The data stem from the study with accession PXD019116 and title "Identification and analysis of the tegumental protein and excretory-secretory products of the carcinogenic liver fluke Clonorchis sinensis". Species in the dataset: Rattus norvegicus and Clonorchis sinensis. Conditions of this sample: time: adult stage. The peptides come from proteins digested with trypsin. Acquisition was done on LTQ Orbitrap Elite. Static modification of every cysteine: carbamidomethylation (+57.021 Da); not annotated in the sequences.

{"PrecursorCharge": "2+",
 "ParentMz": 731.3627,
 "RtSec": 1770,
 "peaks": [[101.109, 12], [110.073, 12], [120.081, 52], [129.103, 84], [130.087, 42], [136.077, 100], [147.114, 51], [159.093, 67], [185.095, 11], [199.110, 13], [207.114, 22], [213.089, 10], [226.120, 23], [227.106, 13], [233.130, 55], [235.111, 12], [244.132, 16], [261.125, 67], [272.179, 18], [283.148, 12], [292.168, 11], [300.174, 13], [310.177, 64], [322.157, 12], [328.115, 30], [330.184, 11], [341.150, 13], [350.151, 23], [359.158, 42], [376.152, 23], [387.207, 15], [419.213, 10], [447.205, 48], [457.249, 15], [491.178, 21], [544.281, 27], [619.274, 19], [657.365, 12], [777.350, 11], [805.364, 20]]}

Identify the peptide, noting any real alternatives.
KDDPYWISFYK
Reliability: 99%

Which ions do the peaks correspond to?
101.109 a1
120.081 imm. F
129.103 y1-H2O
130.087 y1-NH3
136.077 imm. Y
147.114 y1
159.093 imm. W
185.095 int DP-CO
207.114 int SF-CO
213.089 int DP
226.120 b2-H2O
227.106 b2-NH3
233.130 int PY-CO
235.111 int SF
244.132 b2
261.125 int PY
272.179 int WI-CO
292.168 y2-H2O
300.174 int WI
310.177 y2
322.157 int YW-CO
328.115 int DDP
341.150 b3-H2O
350.151 int YW
359.158 b3
376.152 int DPY
387.207 int WIS
447.205 int PYW
457.249 y3
491.178 int DDPY
544.281 y4
619.274 b5
657.365 y5
805.364 b6

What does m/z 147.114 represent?
Assignment for m/z 147.114: y1, i.e. the last residue (K), charge 1+.

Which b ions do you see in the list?
b2, b3, b5 and b6.

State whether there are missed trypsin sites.
1 missed, following K1.